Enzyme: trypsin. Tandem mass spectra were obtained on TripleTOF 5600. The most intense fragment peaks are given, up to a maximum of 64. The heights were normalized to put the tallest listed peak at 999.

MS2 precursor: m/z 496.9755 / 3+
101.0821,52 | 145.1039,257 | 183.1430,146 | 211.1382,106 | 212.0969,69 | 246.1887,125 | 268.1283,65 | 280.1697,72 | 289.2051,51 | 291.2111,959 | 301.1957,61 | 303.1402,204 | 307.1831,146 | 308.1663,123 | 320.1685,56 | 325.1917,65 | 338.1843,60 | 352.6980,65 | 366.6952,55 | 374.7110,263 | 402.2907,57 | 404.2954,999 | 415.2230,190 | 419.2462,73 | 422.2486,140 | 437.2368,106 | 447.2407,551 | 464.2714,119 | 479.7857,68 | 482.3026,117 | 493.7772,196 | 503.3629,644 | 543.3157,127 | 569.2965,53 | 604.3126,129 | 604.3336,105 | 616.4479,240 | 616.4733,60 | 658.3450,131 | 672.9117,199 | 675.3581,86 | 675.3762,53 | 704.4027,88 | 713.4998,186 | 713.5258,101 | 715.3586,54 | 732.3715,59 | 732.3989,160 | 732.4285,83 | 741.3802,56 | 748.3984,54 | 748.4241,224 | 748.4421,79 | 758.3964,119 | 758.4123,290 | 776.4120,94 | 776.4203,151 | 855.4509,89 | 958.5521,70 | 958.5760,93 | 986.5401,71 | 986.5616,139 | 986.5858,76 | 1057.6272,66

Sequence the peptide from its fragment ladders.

Since the precursor at m/z 496.9755 has charge 3+, its neutral mass is 1487.905 Da.

Series: y; read from: C-terminus; start: water plus a proton (19.018):
y1 291.2111: +272.1933 = K(+144.10)
y2 404.2954: +113.0843 = L/I
y3 503.3629: +99.0675 = V
y4 616.4479: +113.0850 = L/I
y5 713.4998: +97.0519 = P
Whole peptide (MH+) minus the last y ion: 775.41 = unidentified residues

b ladder from the N-terminus, baseline proton = 1.007:
b1 308.1663: +307.1590 = Y with the terminal +144.10
b2 464.2714: +156.1051 = R
b4 675.3762: +211.1048 = a gap, perhaps N + P
b5 776.4203: +101.0441 = T
b7 986.5616: +210.1413 = a gap, perhaps L/I + P
The gap from the last b ion to the whole peptide (MH+, less water) is 484.34, which corresponds to unidentified residues

What the steps support is [+144.1021]-YR[gap 211.1048]TPLVLK[+144.1021]; they leave the rest open. Each L may be isoleucine.

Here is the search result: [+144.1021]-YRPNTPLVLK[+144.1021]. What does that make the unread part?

211.1048 = PN (calculated 211.096)
Peptide mass: 1487.907 Da (calculated).

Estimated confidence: 99%
Explained peaks: y2 (404.2954), y1 (291.2111), y3 (503.3629), b2-NH3 (447.2407), b5-H2O (758.4123), y4 (616.4479), b7++ (493.7772), y5 (713.4998), b5 (776.4203), b7 (986.5616), b4-NH3 (658.3450), b8++ (543.3157), b1 (308.1663), b2 (464.2714), b6++ (437.2368), b6-H2O (855.4509), a7 (958.5521), b4++ (338.1843), b4 (675.3762)